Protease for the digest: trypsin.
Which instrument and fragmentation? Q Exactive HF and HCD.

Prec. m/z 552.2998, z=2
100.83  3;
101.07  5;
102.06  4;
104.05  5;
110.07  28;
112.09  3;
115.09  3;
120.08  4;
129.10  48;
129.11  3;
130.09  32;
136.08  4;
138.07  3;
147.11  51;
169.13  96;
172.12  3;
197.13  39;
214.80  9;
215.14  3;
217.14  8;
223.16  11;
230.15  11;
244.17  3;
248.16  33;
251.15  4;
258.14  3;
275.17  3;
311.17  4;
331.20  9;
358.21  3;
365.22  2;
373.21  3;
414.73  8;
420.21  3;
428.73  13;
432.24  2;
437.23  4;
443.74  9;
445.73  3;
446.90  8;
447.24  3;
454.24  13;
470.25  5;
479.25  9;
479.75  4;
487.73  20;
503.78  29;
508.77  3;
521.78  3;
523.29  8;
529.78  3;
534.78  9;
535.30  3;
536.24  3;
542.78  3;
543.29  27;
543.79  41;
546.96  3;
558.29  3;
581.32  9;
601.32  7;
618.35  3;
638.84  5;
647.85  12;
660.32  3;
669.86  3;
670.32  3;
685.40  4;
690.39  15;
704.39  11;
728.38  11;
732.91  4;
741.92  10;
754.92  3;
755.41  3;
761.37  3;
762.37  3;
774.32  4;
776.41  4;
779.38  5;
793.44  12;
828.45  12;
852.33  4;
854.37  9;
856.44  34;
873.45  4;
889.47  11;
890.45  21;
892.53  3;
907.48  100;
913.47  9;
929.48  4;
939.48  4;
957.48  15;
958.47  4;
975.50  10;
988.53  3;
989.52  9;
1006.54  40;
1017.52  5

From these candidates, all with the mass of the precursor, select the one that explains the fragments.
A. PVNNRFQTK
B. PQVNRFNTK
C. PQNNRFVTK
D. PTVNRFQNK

A

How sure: 99%
Marked peaks:
147.11: y(1)
248.16: y(2)
523.29: y(4)
793.44: y(6)
907.48: y(7)
454.24: y(7)++
1006.54: y(8)
503.78: y(8)++
197.13: b(2)
311.17: b(3)
581.32: b(5)
728.38: b(6)
856.44: b(7)
428.73: b(7)++
957.48: b(8)
479.25: b(8)++
129.10: y(1)-H2O
130.09: y(1)-NH3
230.15: y(2)-H2O
358.21: y(3)-H2O
331.20: y(5)-H2O++
776.41: y(6)-NH3
889.47: y(7)-H2O
890.45: y(7)-NH3
445.73: y(7)-NH3++
988.53: y(8)-H2O
989.52: y(8)-NH3
420.21: b(7)-NH3++
939.48: b(8)-H2O
470.25: b(8)-H2O++
169.13: a(2)
828.45: a(7)
543.29: precursor-H2O++
543.79: precursor-NH3++
101.07: immonium Q
112.09: immonium R-NH3
120.08: immonium F
129.11: immonium R